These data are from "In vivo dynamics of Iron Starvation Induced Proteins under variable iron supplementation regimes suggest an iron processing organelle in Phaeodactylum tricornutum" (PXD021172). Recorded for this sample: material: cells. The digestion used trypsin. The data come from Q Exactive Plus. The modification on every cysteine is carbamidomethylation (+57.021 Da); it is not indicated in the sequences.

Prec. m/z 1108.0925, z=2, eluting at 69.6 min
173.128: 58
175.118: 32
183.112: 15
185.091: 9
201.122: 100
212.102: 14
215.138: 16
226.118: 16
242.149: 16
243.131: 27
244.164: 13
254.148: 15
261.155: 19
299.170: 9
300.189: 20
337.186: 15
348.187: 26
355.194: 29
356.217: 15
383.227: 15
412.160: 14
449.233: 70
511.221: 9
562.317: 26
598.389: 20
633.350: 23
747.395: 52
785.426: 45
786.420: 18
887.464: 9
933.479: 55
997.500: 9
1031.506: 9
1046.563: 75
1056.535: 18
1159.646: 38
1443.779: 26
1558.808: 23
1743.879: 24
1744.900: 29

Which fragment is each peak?
261.155 is y2 +NK, 348.187 is y3 +S, 449.233 is y4 +T, 562.317 is y5 +I, 633.350 is y6 +A, 747.395 is y7 +N, 933.479 is y8 +W, 1046.563 is y9 +L, 1159.646 is y10 +I, 1443.779 is y13 +GNL, 1558.808 is y14 +D, 1743.879 is y16 +GQ, 201.122 is b2 +TV, 300.189 is b3 +V, 1056.535 is b11, 183.112 is b2-H2O, 383.227 is b4-H2O, 173.128 is a2, 215.138 is internal-IT, 299.170 is internal-NAI

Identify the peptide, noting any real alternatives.
TVVTAGQDGNLILWNAITSNK
Confidence: 99%
Next best: none found

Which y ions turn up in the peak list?
y2, y3, y4, y5, y6, y7, y8, y9, y10, y13, y14 and y16.